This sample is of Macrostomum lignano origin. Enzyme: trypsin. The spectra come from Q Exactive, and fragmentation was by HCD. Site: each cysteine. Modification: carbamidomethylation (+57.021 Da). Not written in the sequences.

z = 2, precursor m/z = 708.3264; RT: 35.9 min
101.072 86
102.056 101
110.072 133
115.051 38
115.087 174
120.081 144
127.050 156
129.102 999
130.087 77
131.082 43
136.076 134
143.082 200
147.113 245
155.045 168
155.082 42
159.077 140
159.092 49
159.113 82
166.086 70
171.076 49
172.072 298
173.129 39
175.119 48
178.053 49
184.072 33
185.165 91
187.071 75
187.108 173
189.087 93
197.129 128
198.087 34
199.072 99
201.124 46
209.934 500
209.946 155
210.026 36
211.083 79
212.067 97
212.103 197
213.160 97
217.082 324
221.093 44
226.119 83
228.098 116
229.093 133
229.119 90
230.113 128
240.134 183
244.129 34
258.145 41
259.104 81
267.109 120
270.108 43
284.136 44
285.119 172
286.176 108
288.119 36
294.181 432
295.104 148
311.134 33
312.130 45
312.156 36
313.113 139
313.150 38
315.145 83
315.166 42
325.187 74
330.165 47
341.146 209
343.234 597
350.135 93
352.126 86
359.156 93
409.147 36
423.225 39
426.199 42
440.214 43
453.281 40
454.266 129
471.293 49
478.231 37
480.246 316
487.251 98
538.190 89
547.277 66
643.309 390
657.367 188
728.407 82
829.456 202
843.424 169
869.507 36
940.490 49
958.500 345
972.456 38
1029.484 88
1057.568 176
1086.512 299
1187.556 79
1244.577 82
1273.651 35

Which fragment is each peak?
immonium E (102.06), immonium F (120.08), immonium Y (136.08), b2-17 (155.05), y1 (166.09), b2 (172.07), b3-18 (211.08), b3-17 (212.07), b3 (229.09), y2 (294.18), b4-18 (312.13), int ESI-18 (312.16), b4-17 (313.11), int GEK (315.17), int ESI (330.17), int YGE (350.14), y3 (423.23), int YGEK (478.23), y4 (480.25), y5 (643.31), y7 (843.42), y9 (1029.48), y10 (1086.51), y11 (1187.56), y12 (1244.58)

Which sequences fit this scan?
GNGTGGESIYGEKF
Probability: 0.99